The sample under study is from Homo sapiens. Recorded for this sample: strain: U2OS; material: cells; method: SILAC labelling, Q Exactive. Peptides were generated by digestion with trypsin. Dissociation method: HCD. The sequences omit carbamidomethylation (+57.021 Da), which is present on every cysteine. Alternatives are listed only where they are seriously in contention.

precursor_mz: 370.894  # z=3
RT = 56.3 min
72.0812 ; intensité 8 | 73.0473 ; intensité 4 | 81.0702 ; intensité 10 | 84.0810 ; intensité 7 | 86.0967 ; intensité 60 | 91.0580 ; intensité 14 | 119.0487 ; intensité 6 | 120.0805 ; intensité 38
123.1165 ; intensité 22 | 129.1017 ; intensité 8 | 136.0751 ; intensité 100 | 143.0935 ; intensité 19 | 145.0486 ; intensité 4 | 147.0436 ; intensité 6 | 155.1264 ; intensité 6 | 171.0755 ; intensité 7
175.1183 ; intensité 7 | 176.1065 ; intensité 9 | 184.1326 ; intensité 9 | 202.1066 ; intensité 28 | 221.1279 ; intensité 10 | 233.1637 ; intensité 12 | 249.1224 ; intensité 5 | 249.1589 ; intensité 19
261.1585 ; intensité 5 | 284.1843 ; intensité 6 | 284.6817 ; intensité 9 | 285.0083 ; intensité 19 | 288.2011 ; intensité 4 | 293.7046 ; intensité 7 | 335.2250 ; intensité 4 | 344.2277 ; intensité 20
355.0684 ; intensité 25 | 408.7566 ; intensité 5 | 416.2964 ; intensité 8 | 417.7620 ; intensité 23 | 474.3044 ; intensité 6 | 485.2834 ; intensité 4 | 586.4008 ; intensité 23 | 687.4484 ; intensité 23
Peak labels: 175.1183: y1, 288.2011: y2, 416.2964: y3, 586.4008: y5, 293.7046: y5++, 687.4484: y6, 344.2277: y6++, 417.7620: y7++, 474.3044: y8++, 335.2250: y6-H2O++, 408.7566: y7-H2O++, 249.1589: a2, 221.1279: internal-FT-CO, 233.1637: internal-LF-CO, 249.1224: internal-FT, 261.1585: internal-LF, 84.0810: K-NH3 immonium, 86.0967: L/I immonium, 120.0805: F immonium, 136.0751: Y immonium
Assignment: YLFTGLKLR
Posterior probability: 99%
Elemental formula: C54H87N13O12; Share of listed intensity explained: 63%; Species: Homo sapiens; Residues the ladder does not order: G5-L6